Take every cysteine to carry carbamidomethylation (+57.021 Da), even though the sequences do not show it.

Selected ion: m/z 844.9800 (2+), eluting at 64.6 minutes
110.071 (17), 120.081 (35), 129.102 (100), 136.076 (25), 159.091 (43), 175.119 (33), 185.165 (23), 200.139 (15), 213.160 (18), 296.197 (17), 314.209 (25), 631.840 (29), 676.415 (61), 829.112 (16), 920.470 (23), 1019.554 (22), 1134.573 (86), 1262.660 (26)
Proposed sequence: LVTLKDVEDGAFLLR, probability 99%
PTMs: none
Precursor mass error: -3.2 ppm
Source protein: Sickle tail protein homolog (KIAA1217, Q5T5P2)
Residues: 745-759
Order not shown by the fragments: L1-V2, E8-D9, G10-L14
Interpreted peaks:
110.071 17 ?
120.081 35 Imm-F
129.102 100 ?
136.076 25 ?
159.091 43 ?
175.119 33 y1
185.165 23 a2
200.139 15 ?
213.160 18 b2
296.197 17 b3-H2O
314.209 25 b3
631.840 29 y11^2
676.415 61 y6
829.112 16 ?
920.470 23 y8
1019.554 22 y9
1134.573 86 y10
1262.660 26 y11

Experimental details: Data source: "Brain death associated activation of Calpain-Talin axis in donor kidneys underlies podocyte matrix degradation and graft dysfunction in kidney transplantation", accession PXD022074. The specimen is from Homo sapiens. Conditions of this sample: run type: fraction series; material: kidney cortex biopsy, pooled; fraction: gel slice 06. The proteins were cleaved with trypsin. Instrument = Q Exactive HF.